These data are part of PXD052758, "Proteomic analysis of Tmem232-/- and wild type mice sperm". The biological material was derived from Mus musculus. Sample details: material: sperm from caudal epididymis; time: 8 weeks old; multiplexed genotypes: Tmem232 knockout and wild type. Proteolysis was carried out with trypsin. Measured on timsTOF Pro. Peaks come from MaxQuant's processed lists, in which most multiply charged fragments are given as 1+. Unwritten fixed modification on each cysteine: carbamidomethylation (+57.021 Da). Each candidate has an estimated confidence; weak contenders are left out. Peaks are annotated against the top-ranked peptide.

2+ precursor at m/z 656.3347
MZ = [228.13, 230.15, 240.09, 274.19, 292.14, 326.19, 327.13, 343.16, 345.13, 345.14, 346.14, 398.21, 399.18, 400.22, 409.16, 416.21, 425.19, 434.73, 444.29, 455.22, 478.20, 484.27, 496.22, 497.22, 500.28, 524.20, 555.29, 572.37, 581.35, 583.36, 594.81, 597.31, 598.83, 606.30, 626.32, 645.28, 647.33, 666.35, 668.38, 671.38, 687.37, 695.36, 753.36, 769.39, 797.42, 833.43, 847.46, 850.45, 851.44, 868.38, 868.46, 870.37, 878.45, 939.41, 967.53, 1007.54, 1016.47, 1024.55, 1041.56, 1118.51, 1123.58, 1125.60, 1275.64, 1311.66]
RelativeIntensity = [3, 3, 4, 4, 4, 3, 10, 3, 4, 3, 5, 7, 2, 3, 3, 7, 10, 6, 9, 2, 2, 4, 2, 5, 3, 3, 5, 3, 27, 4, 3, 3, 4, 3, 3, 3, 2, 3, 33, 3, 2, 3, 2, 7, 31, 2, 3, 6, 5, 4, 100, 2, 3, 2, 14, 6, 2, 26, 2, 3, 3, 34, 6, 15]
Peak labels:
| m/z | ion |
|---|---|
| 274.19 | y2 |
| 444.29 | y4 |
| 581.35 | y5 |
| 668.38 | y6 |
| 797.42 | y7 |
| 868.46 | y8 |
| 434.73 | y8++ |
| 967.53 | y9 |
| 484.27 | y9++ |
| 1024.55 | y10 |
| 1125.60 | y11 |
| 598.83 | y12++ |
| 345.14 | b4 |
| 868.38 | b9 |
| 939.41 | b10 |
| 850.45 | y8-H2O |
| 851.44 | y8-NH3 |
| 1007.54 | y10-NH3 |
| 327.13 | b4-H2O |
| 647.33 | p-H2O++ |
| 1311.66 | p |
| 228.13 | int GVA |
Putative peptide: DATGVAESHAVVR
Probability: 0.99
Modified residues: none
Chemical formula: C54H90N18O20
Theoretical neutral mass: 1310.6579 Da
Backbone bonds with an ion: 11 of 12
Taxon: Mus musculus
Observed mass: 1310.655 Da
Stretches of unproven order: V12-R13